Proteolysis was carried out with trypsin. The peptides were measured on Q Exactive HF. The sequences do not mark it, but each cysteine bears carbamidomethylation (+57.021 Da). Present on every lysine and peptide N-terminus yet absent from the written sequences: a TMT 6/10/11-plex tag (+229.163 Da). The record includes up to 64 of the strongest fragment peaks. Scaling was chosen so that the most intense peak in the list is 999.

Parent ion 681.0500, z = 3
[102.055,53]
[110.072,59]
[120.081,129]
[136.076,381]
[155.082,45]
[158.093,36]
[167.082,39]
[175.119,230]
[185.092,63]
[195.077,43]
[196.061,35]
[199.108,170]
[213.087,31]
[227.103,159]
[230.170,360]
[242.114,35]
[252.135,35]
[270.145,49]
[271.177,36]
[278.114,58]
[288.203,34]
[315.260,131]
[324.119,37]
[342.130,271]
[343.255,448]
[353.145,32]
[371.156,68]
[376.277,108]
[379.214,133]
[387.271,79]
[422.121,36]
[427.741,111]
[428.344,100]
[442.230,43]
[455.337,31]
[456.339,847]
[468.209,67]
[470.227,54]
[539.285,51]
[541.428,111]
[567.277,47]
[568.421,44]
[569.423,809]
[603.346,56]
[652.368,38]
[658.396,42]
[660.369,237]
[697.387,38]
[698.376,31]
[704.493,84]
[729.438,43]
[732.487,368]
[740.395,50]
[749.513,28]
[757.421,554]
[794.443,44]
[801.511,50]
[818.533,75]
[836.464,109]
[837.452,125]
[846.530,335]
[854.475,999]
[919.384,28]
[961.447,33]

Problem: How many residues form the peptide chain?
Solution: Number of residues: 16.

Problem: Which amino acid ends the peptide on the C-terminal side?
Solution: Residue: arginine (R).

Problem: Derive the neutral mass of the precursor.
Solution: Result 2040.128 Da; calc: (m/z − 1.00728) × 3.

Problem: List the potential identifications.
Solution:
#1 LLIYNPEDPPGSEVLR (99%)

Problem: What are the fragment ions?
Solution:
175.119,y1
288.203,y2
387.271,y3
603.346,y5
660.369,y6
757.421,y7
379.214,y7^2
854.475,y8
427.741,y8^2
343.255,b1
456.339,b2
569.423,b3
732.487,b4
846.530,b5
158.093,y1-NH3
271.177,y2-NH3
740.395,y7-NH3
836.464,y8-H2O
837.452,y8-NH3
315.260,a1
428.344,a2
541.428,a3
704.493,a4
818.533,a5
155.082,PG internal
185.092,DP-CO internal
199.108,PE-CO internal
213.087,DP internal
227.103,PE internal
242.114,PGS internal
252.135,PPG internal
278.114,YN internal
324.119,PED-H2O internal
342.130,PED internal
371.156,PGSE internal
468.209,PPGSE internal
470.227,PGSEV internal
567.277,PPGSEV internal
102.055,imm(E)
136.076,imm(Y)
230.170,intact tag

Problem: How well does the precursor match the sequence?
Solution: Error +9.2 ppm vs. calculated m/z 681.0438.

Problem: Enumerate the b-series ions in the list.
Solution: b1, b2, b3, b4 and b5.

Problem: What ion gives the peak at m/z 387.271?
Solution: The ion y3 accounts for m/z 387.271: the last 3 residues (VLR), charge 1+.